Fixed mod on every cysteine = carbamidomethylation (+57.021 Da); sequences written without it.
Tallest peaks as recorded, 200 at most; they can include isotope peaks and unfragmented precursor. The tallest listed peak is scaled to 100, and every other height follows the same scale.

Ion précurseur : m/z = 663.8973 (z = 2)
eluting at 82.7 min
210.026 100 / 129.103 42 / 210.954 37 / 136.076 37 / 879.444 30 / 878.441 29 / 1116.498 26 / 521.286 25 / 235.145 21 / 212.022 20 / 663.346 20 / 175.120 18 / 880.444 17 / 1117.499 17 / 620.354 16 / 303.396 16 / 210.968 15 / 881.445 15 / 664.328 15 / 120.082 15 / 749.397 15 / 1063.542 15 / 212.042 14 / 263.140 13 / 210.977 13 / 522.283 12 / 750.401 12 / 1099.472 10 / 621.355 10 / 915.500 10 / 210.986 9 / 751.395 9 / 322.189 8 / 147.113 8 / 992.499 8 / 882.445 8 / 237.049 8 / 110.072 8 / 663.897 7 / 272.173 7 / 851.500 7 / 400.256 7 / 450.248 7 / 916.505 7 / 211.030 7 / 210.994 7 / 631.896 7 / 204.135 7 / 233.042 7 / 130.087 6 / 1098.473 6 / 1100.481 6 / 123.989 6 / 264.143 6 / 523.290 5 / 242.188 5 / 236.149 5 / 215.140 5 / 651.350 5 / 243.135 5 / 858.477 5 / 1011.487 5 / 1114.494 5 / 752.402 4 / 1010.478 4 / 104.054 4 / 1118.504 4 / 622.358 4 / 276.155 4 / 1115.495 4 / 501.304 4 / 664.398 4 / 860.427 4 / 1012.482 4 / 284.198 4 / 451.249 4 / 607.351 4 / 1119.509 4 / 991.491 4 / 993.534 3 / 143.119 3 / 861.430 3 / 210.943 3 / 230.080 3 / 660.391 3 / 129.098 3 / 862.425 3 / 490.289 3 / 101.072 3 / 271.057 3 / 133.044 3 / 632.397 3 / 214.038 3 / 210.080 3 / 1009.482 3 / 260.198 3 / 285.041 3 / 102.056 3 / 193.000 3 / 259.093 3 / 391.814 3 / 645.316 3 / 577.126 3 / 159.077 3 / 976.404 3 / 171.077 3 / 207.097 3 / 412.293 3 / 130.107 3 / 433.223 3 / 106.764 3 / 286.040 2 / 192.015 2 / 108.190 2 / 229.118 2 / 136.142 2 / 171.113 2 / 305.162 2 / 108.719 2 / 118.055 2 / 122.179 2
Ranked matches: {"IGLKGPLM[+15.9949]TPVGK": 0.90}
Precursor error: +4.5 ppm
Bonds covered: 9 of 12
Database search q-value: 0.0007
Species: Drosophila melanogaster
Observed mass: 1325.780 Da
Peak assignments:
- 104.054: Imm-M
- 129.103: y1-H2O
- 130.087: y1-NH3
- 130.107: y1-H2O iso1
- 143.119: a2
- 147.113: y1
- 171.113: b2
- 204.135: y2
- 284.198: b3
- 400.256: y4
- 412.293: b4
- 501.304: y5
- 607.351: y12^2
- 631.896: parent-CH4SO^2
- 632.397: parent-CH4SO^2 iso1
- 663.897: parent^2
- 664.398: parent^2 iso1
- 851.500: y9-CH4SO
- 858.477: y8
- 915.500: y9
- 916.505: y9 iso1

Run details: Organism(s): Drosophila melanogaster. Digested with trypsin. How were the ions fragmented? By HCD.